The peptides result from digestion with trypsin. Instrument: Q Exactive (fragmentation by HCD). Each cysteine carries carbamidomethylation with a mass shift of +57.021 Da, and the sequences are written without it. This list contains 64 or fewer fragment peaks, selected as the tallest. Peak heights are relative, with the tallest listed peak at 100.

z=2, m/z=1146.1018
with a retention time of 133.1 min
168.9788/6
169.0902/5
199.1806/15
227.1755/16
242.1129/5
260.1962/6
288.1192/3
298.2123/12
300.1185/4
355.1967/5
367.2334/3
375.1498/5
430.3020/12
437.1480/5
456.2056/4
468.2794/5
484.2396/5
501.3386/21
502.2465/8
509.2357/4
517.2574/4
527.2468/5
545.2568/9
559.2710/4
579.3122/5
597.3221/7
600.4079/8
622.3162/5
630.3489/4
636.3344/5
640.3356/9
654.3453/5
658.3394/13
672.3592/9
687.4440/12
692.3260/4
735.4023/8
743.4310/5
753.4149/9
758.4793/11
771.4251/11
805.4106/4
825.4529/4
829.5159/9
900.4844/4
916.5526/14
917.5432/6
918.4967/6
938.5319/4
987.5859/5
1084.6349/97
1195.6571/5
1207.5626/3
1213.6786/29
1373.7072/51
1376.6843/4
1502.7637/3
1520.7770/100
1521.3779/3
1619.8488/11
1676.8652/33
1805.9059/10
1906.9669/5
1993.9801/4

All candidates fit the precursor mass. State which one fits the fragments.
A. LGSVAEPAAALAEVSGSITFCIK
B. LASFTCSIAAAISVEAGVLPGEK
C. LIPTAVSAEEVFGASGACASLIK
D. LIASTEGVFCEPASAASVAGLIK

LIASTEGVFCEPASAASVAGLIK, candidate D. Matched b and y ions by option: 2 for A, 0 for B, 3 for C and 24 for D.

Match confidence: 0.99
Peak annotations:
199.1806  a2
227.1755  b2
260.1962  y2
288.1192  int. TEG
298.2123  b3
367.2334  b4-H2O
375.1498  int. STEG
430.3020  y4
437.1480  int. FCE
468.2794  b5-H2O
501.3386  y5
597.3221  b6-H2O
600.4079  y6
654.3453  b7-H2O
672.3592  b7
687.4440  y7
743.4310  a8
753.4149  b8-H2O
758.4793  y8
771.4251  b8
829.5159  y9
900.4844  b9-H2O
916.5526  y10
918.4967  b9
987.5859  y11
1084.6349  y12
1195.6571  y13-H2O
1207.5626  b11
1213.6786  y13
1373.7072  y14
1502.7637  y15-H2O
1520.7770  y15
1619.8488  y16
1676.8652  y17
1805.9059  y18
1906.9669  y19
1993.9801  y20